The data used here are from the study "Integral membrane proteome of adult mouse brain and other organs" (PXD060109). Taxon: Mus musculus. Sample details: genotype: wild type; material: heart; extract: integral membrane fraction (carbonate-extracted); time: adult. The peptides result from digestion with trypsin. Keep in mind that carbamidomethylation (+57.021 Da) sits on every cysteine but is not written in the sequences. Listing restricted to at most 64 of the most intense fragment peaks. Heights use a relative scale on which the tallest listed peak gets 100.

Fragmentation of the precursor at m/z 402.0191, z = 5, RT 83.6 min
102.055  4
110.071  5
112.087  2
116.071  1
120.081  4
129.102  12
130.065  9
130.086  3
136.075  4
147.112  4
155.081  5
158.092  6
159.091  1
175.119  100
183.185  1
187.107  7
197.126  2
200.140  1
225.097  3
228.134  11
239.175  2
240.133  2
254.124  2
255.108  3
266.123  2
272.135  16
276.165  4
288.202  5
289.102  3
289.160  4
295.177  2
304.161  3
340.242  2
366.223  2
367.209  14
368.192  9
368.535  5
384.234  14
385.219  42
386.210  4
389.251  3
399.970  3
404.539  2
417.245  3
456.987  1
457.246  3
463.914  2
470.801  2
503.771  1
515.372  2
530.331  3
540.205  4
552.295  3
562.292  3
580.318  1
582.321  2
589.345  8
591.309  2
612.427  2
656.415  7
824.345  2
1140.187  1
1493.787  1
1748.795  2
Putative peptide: SHAEDLGNLEGVKPAVLTR
Confidence: strong, 90%
Mods: none
Molecular formula: C86H144N26O29
Precursor error: -0.1 ppm
Bond coverage: 8 of 18
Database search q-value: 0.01
Source protein: Band 3 anion transport protein (Slc4a1, P04919)
Location: 176-194
Precursor neutral mass: 2005.059 Da
Peak annotations:
102.06 → imm. E
110.07 → imm. H
112.09 → imm. R-NH3
158.09 → y1-NH3
175.12 → y1
225.10 → b2
276.17 → y2
389.25 → y3
470.80 → y9^2
540.21 → b5
656.42 → y6
824.35 → b8